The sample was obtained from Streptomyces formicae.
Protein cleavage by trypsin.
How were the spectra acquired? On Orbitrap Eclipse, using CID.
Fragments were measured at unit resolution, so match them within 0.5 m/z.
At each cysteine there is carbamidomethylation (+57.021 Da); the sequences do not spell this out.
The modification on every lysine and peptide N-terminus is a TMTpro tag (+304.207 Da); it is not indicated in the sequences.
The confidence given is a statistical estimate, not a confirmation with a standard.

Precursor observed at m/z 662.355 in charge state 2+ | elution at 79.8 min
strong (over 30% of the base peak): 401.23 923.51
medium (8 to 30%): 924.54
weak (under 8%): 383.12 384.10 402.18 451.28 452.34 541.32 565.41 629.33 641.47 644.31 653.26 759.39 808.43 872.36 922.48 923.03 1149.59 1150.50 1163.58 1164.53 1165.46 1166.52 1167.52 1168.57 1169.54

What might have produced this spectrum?
FIGWDPER
Chance of being right: 0.99
Competing matches: n/a

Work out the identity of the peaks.
y3-H2O = 383.12; y3-NH3 = 384.10; y3 = 401.23; y3 M+1 = 402.18; b1 = 452.34; b2 = 565.41; b4 = 808.43; y7 = 872.36; b5 = 923.51; b5 M+1 = 924.54; b7 = 1149.59; b7 M+1 = 1150.50

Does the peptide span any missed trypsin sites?
No.

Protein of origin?
Diaminobutyrate-pyruvate transaminase & L-2,4-diaminobutyrate decarboxylase (KY5_6408c, A0A291QIU2), residues 148 to 155.